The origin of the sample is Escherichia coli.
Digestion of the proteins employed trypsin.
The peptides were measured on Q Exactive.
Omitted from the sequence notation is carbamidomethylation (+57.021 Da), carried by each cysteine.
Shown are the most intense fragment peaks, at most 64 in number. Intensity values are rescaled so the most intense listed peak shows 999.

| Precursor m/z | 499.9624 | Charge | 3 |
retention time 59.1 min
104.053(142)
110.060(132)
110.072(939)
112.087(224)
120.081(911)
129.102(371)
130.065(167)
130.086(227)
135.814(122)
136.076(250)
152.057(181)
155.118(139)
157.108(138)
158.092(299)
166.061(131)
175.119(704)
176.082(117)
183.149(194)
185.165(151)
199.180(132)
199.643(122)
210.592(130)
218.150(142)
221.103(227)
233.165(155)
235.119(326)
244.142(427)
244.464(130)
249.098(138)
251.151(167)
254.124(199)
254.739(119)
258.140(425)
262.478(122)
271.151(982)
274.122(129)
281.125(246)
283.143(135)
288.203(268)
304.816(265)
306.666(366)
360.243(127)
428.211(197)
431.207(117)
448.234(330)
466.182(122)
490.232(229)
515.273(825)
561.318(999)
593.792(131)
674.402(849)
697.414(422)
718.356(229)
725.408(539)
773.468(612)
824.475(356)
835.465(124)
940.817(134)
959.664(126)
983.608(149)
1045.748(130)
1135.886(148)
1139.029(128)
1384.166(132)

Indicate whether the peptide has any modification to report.
No, none to report.

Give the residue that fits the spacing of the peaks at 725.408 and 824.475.
Gap 99.067: valine (V), residue mass 99.068.

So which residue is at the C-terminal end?
R, that is, arginine.

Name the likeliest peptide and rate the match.
RNPFPLVLLCLR (secure)

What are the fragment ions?
| m/z | ion |
|---|---|
| 112.087 | imm R-NH3 |
| 120.081 | imm F |
| 157.108 | y1-H2O |
| 158.092 | y1-NH3 |
| 175.119 | y1 |
| 254.124 | b2-NH3 |
| 258.140 | b4^2+ |
| 271.151 | b2 |
| 274.122 | internal-LC |
| 288.203 | y2 |
| 306.666 | b5^2+ |
| 431.207 | y3-NH3 |
| 448.234 | y3 |
| 515.273 | b4 |
| 561.318 | y4 |
| 674.402 | y5 |
| 697.414 | a6 |
| 725.408 | b6 |
| 773.468 | y6 |
| 824.475 | b7 |
| 983.608 | y8 |

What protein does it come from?
Serine/threonine transporter SstT (sstT, P0AGE5), residues 244 to 255.